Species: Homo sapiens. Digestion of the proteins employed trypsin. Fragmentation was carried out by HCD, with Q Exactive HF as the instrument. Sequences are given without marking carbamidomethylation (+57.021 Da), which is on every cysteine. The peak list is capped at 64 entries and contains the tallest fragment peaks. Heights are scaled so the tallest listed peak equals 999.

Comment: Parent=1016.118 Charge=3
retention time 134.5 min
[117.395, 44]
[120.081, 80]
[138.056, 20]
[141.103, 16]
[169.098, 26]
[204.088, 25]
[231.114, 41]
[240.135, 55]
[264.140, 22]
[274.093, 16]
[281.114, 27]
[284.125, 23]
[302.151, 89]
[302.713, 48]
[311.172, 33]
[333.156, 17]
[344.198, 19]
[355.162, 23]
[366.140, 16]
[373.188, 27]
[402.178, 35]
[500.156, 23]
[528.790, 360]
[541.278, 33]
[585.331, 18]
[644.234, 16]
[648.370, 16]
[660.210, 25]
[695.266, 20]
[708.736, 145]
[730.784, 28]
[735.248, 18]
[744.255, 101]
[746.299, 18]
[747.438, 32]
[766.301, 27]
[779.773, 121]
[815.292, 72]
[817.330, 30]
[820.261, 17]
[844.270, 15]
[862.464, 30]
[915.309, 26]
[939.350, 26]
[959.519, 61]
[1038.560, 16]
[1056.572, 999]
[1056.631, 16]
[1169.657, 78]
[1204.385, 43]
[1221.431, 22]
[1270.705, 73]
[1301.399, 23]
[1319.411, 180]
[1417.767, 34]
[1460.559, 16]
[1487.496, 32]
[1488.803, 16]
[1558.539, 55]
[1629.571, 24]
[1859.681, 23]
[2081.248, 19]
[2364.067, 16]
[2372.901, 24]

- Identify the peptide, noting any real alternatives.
  FGQS[Phospho]PSCACEDPAAAFTLPPDVATSTLR 98%

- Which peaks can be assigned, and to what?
  - 120.081: immonium F
- 141.103: int PA-CO
- 169.098: int PA
- 240.135: int PAA
- 284.125: int DPA
- 311.172: int PAAA
- 333.156: b3+
- 355.162: int DPAA
- 402.178: b4-H3PO4+
- 500.156: b4+
- 528.790: y10++
- 585.331: y11++
- 648.370: y6+
- 746.299: b7-H3PO4+
- 747.438: y7+
- 817.330: b8-H3PO4+
- 844.270: b7+
- 862.464: y8+
- 915.309: b8+
- 959.519: y9+
- 1038.560: y10-H2O+
- 1056.572: y10+
- 1169.657: y11+
- 1204.385: b10+
- 1221.431: b11-H3PO4+
- 1270.705: y12+
- 1301.399: b11-H2O+
- 1319.411: b11+
- 1417.767: y13+
- 1460.559: b14-H3PO4+
- 1487.496: b13+
- 1488.803: y14+
- 1558.539: b14+
- 1629.571: b15+
- 1859.681: b17-H2O+

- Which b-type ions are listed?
  b3, b4, b7, b8, b10, b11, b13, b14 and b15.